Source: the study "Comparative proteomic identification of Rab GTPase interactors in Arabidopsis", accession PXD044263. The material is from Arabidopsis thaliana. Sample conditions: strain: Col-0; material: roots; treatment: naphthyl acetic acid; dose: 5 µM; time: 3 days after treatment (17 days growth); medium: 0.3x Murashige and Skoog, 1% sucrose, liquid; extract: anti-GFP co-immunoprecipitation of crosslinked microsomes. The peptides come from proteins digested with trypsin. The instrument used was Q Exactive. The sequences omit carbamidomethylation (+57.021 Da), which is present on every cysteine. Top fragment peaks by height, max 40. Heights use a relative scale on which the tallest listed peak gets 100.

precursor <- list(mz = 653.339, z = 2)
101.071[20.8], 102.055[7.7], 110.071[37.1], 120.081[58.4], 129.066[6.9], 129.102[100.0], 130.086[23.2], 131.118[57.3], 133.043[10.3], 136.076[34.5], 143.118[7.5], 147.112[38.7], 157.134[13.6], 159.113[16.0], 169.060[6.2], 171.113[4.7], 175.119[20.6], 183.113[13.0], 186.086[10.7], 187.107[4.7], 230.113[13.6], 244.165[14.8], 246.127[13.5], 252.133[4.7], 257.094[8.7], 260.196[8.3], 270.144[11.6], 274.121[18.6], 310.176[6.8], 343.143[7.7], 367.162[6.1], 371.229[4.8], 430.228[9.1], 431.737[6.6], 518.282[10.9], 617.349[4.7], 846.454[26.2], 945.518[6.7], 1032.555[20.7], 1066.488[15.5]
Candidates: {"LCSVTQVEELK": 0.99}
Mods: only the fixed ones | Formula: C55H96N14O20S | Theoretical neutral mass: 1304.6646 Da | Matched intensity: 45% | Protein match: Protein NRT1/ PTR FAMILY 8.1 (NPF8.1, Q9M390) | Residues: 317-327 | Precursor neutral mass: 1304.663 Da | Stretches of unproven order: L1-C2, T5-Q6
Fragment annotation: 101.07 = immonium Q | 102.06 = immonium E | 129.10 = y1-18 | 130.09 = y1-17 | 133.04 = immonium C(cam) | 147.11 = y1 | 246.13 = a2 | 260.20 = y2 | 274.12 = b2 | 343.14 = b3-18 | 371.23 = y3-18 | 518.28 = y4 | 617.35 = y5 | 846.45 = y7 | 945.52 = y8 | 1032.56 = y9